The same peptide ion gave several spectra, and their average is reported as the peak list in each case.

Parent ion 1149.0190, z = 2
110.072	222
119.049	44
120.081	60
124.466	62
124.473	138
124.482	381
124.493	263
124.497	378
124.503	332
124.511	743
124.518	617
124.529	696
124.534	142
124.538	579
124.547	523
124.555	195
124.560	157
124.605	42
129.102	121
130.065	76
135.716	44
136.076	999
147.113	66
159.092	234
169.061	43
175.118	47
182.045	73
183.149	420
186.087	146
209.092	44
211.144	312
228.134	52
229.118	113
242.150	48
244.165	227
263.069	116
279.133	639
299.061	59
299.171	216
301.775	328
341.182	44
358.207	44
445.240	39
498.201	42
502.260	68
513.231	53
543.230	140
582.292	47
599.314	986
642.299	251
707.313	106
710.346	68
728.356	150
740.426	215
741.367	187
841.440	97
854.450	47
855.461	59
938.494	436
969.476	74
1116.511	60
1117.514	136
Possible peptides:
* GQYGHVVIDM(ox)Y(ph)PLEPGSNPK (99%)
Modifications: oxidation on M10 and phosphorylation on Y11
Monoisotopic mass: 2296.0235 Da
Backbone bonds with an ion: 16 of 19
Protein match: Elongation factor G (fusA, P0A6M8)
Location: 513-532
Annotation: imm H (110.072); y_1-H2O (129.102); imm Y (136.076); y_1 (147.113); b_2-NH3 (169.061); b_2 (186.087); y_2 (244.165); y_3-NH3 (341.182); y_3 (358.207); y_4 (445.240); y_5 (502.260); b_5 (543.230); y_6-NH3 (582.292); y_6 (599.314); b_6 (642.299); y_7-H2O (710.346); y_7 (728.356); b_7 (741.367); y_8 (841.440); b_8 (854.450); y_9 (938.494); b_9 (969.476); b_10 (1116.511)

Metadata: This one is from Escherichia coli. Fragmentation = HCD.